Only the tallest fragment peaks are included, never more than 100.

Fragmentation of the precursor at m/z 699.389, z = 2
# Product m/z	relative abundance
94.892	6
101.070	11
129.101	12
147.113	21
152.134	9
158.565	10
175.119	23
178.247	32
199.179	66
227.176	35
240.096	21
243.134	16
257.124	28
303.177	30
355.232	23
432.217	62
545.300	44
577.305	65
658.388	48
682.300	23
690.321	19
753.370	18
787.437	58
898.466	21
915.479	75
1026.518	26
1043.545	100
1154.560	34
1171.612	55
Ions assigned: y1 +R 175.119 | y2 +Q 303.177 | y3 +E 432.217 | y4 +I 545.300 | y5 +L 658.388 | y6 +E 787.437 | y7 +Q 915.479 | y8 +Q 1043.545 | y9 +Q 1171.612 | b2 +LL 227.176 | b3 +Q 355.232 | y7-17 898.466 | y8-17 1026.518 | y9-17 1154.560 | y9-18^2 577.305 | a2 199.179 | int EL 243.134 | int QQ 257.124 | immonium Q 101.070
Plausible peptides:
1. LLQQQELIEQR [firm]
Elemental formula: C60H104N18O20; Bond coverage: 9 of 10; Neutral mass: 1396.763 Da; Order not fixed by the main ion series: none

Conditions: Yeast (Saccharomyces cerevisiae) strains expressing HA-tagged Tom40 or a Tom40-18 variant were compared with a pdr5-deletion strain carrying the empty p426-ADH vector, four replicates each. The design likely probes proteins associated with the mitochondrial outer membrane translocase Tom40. The enzyme used for digestion was trypsin. The fragments were produced by HCD.